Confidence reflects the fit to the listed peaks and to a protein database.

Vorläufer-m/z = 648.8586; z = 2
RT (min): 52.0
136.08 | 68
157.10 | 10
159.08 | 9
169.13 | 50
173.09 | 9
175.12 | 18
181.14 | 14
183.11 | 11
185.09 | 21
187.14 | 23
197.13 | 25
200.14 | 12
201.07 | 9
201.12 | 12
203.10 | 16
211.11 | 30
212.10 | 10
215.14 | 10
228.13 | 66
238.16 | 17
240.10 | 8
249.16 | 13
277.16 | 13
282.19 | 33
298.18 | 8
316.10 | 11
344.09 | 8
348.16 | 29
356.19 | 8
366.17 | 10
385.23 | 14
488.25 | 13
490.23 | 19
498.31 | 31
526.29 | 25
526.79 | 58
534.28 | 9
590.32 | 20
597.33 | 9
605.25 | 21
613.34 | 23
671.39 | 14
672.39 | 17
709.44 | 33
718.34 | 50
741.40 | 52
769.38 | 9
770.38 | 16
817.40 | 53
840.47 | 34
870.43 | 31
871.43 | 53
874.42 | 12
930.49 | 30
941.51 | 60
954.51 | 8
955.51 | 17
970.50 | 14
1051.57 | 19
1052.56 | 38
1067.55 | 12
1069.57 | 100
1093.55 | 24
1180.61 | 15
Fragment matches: y1 = 181.14, y2 = 238.16, y3 = 385.23, y4 = 498.31, y5 = 613.34, y6 = 741.40, y7 = 840.47, y8 = 941.51, y9 = 1069.57, b2 = 228.13, b3 = 356.19, y9-H2O = 1051.57, y9-NH3 = 1052.56, y9-H2O 2+ = 526.29, y10-NH3 = 1180.61, y10-H2O 2+ = 590.32, b2-NH3 = 211.11, a2 = 200.14
Putative peptide: VQQTVQDLFGR[Label:13C(6)]
Confidence: 0.99
Also possible: none close
Modifications: a heavy SILAC label on R11
Share of listed intensity explained: 38%
Bond coverage: 9 of 10
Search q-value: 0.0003
Protein: Stress-70 protein, mitochondrial (HSPA9, P38646)
Location: 395-405
Protein's organism: Homo sapiens
Measured neutral mass: 1295.703 Da

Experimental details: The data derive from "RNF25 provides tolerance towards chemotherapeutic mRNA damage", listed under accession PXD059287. Sampled organism(s): Homo sapiens. The sample: strain: HAP1; material: cells; dose: 5 µM; time: 4 hours; extract: diGly (ubiquitin remnant) peptide enrichment. The digesting enzyme was trypsin. Run on Q Exactive Plus, fragmented with HCD.